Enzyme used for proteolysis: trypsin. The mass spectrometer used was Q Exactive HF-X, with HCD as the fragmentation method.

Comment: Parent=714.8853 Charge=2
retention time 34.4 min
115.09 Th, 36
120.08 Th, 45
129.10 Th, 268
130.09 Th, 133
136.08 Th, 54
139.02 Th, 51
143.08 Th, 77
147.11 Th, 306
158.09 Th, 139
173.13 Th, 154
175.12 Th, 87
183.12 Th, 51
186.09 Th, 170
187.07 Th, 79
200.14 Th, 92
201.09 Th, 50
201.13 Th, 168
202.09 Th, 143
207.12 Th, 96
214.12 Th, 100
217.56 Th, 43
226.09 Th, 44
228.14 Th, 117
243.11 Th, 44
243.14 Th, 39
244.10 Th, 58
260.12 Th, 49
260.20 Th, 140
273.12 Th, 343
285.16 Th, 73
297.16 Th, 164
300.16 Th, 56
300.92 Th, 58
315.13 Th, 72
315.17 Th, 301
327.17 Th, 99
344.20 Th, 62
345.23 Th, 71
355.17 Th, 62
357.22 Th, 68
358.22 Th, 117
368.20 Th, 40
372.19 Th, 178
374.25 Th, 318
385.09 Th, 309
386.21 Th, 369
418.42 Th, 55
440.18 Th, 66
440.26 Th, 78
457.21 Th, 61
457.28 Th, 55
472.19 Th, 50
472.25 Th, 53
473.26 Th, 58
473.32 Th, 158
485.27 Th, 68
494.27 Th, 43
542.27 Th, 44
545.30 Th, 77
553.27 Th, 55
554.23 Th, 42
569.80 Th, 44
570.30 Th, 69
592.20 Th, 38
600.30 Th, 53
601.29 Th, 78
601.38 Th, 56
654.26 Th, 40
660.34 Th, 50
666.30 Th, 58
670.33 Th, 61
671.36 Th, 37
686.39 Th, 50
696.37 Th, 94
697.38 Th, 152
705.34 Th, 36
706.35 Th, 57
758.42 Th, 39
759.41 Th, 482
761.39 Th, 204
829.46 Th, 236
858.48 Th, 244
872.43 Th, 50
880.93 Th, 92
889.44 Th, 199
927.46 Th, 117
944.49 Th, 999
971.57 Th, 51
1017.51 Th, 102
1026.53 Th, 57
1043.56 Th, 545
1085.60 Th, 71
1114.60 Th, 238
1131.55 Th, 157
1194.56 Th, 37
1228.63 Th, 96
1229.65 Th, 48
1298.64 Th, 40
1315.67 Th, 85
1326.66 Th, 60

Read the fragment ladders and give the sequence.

Precursor neutral mass is 1427.756 Da (m/z 714.8853, charge state 2+).

y series, read from the C-terminus, beginning at water plus a proton (19.018):
y1 147.11: +128.09 = K
y2 260.20: +113.09 = L/I
y3 374.25: +114.05 = N
y? 829.46: +455.21 = an unread stretch
y? 944.49: +115.03 = D
y? 1043.56: +99.07 = V
y? 1114.60: +71.04 = A
y? 1228.63: +114.03 = N
y? 1315.67: +87.04 = S
Step from the final y ion to the whole peptide (MH+): 113.09 = L/I

b series, N-terminal residue first, counted from a proton (1.007):
b2 201.13: +200.12 = possibly L/I + S, or T + V
b3 315.17: +114.04 = N
b4 386.21: +71.04 = A
b5 485.27: +99.06 = V

Combined: LSNAVD<455.21>NLK. These steps give only the mass of each gap. Any L could be I.

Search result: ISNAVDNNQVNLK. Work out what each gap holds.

Gap 455.21 -> NNQV (455.213)
Calculated mass 1427.737 Da; observed 1427.756 Da.

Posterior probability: 99%
Matched peaks:
147.11	y1
260.20	y2
374.25	y3
358.22	y6++
829.46	y7
944.49	y8
1043.56	y9
1114.60	y10
1228.63	y11
1315.67	y12
201.13	b2
315.17	b3
386.21	b4
485.27	b5
129.10	y1-H2O
130.09	y1-NH3
357.22	y3-NH3
927.46	y8-NH3
1026.53	y9-NH3
1298.64	y12-NH3
183.12	b2-H2O
297.16	b3-H2O
368.20	b4-H2O
173.13	a2
457.28	a5
158.09	internal NA-CO
186.09	internal NA
200.14	internal QV-CO
202.09	internal SN
214.12	internal VN
228.14	internal QV
243.11	internal NQ
273.12	internal SNA
285.16	internal NAV
372.19	internal SNAV
472.19	internal DNNQ
Likely interfering peptide: DAINQQTDAEGLR (2+), giving y1 175.12, b2 187.07, b3 300.16, y3 345.23, y6 660.34, b6 670.33, y7 761.39, y8 889.44, y9 1017.51, y10 1131.55